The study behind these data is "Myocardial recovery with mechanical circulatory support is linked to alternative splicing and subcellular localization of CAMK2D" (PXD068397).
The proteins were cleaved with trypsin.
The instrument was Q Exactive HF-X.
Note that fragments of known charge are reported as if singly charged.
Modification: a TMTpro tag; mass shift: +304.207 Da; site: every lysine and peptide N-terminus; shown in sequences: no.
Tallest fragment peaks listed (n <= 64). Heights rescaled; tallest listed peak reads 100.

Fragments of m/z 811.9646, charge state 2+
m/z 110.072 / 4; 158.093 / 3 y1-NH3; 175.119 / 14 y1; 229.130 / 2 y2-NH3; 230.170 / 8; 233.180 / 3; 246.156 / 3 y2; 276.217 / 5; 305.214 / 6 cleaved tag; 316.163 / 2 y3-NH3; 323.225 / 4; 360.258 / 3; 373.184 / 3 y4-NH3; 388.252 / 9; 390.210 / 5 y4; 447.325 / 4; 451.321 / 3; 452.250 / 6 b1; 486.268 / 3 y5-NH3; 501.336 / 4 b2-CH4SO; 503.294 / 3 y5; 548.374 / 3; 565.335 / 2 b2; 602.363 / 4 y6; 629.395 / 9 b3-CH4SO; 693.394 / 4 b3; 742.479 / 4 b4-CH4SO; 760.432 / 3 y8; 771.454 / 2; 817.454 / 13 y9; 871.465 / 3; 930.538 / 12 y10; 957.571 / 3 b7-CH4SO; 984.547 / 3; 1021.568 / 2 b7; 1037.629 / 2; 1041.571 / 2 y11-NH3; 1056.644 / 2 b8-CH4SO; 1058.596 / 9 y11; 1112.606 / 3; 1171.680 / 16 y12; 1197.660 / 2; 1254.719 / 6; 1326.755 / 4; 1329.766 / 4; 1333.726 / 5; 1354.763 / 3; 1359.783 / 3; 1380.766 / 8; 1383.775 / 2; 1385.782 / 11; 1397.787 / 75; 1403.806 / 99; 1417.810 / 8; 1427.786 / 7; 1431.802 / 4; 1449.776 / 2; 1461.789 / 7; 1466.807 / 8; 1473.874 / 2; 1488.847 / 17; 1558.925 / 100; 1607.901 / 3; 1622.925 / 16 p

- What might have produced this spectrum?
  M(+15.99)LQLGGTVIGSAR
Certainty: secure

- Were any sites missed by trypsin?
  Missed cleavages: none.

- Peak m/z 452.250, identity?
  m/z 452.250 is assigned as b1, that is, the first residue (M), charge 1+.